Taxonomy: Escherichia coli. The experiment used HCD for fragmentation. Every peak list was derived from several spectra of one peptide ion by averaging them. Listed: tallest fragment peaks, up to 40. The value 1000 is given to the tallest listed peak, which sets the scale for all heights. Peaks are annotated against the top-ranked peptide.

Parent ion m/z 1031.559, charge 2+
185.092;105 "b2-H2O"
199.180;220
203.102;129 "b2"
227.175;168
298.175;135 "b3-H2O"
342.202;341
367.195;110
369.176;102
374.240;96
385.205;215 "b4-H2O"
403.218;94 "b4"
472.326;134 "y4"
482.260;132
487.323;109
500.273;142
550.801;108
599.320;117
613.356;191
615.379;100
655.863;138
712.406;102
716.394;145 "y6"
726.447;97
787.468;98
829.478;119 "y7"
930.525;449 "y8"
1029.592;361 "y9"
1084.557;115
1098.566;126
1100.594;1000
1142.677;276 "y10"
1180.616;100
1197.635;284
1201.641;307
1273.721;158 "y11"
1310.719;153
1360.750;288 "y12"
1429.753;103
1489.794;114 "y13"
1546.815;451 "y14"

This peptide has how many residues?
19 residues in total.

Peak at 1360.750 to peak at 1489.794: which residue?
Here the gap is 129.044, a match for glutamate (E) with its residue mass of 129.043.

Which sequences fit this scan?
TTISLGESMLVTIEDLALR
Match confidence: very strong, 99%
Next best: none

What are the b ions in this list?
b2 and b4.

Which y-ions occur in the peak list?
y4, y6, y7, y8, y9, y10, y11, y12, y13 and y14.